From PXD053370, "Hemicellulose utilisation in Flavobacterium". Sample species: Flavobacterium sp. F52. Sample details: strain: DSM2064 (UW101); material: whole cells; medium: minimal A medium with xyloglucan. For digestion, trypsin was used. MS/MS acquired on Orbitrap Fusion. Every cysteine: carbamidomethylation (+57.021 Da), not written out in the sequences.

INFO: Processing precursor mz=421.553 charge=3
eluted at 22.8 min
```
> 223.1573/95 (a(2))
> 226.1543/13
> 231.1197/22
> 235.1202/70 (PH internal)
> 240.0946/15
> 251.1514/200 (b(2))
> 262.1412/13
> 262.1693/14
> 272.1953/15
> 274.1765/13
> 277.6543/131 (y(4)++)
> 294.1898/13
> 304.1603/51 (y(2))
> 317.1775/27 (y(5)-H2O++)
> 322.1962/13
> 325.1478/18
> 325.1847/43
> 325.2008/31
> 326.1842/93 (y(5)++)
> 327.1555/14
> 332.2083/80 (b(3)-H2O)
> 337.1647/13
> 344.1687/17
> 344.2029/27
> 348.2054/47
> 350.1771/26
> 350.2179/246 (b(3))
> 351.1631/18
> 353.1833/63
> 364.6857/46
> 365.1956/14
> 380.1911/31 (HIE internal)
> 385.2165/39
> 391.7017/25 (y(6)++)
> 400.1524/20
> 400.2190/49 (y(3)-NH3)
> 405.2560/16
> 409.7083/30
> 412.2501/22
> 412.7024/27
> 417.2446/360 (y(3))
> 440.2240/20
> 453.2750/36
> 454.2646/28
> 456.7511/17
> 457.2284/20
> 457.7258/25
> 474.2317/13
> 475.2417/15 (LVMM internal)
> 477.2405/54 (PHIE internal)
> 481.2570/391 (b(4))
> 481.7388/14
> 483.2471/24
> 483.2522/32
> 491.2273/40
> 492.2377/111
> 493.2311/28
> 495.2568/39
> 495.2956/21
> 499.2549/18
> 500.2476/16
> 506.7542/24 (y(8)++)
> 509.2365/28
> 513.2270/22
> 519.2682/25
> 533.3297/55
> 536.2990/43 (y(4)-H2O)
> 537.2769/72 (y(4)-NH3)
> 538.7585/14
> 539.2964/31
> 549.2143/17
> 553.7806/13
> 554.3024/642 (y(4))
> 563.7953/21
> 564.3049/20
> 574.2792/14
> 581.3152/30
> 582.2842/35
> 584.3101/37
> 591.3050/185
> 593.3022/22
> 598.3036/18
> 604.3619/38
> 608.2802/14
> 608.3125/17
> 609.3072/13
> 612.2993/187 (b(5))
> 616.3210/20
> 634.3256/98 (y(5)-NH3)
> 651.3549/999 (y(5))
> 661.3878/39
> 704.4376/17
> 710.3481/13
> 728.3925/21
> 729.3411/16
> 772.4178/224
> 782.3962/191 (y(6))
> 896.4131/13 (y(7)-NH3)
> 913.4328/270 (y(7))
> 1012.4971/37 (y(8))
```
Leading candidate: HLVMMPHIER (99%)
Molecular formula: C55H91N17O13S2
Calculated monoisotopic mass: 1261.6424 Da
Backbone bonds with an ion: 7 of 9
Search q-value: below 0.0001
Measured neutral mass: 1261.637 Da